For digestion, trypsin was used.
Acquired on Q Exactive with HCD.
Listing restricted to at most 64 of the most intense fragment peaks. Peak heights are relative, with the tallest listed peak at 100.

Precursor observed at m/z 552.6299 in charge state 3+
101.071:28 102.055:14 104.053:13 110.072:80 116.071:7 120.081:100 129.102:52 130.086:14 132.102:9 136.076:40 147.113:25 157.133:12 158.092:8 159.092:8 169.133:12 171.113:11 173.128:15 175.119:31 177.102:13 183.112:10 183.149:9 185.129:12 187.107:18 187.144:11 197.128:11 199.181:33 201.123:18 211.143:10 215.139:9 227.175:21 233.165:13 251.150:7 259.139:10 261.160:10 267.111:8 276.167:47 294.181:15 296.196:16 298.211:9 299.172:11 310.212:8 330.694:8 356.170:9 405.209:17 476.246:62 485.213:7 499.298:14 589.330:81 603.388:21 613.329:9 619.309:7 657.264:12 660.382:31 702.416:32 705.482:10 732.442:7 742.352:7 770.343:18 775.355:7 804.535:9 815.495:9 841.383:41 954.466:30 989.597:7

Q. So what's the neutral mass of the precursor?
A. Mass (neutral) 1654.868 Da, computed as (m/z − 1.00728) × 3.

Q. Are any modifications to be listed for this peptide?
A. Yes, modified as follows: deamidation on N5.

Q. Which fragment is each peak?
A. y1 175.12, y2 276.17, y3 405.21, y4 476.25, y5 589.33, y6 702.42, y7 815.50, b3 356.17, b4 485.21, b6 657.26, b7 770.34, b8 841.38, b9 954.47, y1-NH3 158.09, y2-NH3 259.14, a7 742.35, IA-CO internal 157.13, GI internal 171.11, IA internal 185.13, LI-CO internal 199.18, LI internal 227.18, IAL internal 298.21, E immonium 102.06, H immonium 110.07, F immonium 120.08

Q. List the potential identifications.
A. FAHEN[Deamidated]GIALIIAETR
ID confidence: 95%
Close rivals: n/a

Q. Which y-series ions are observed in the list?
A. y1, y2, y3, y4, y5, y6 and y7.

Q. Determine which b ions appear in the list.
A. b3, b4, b6, b7, b8 and b9.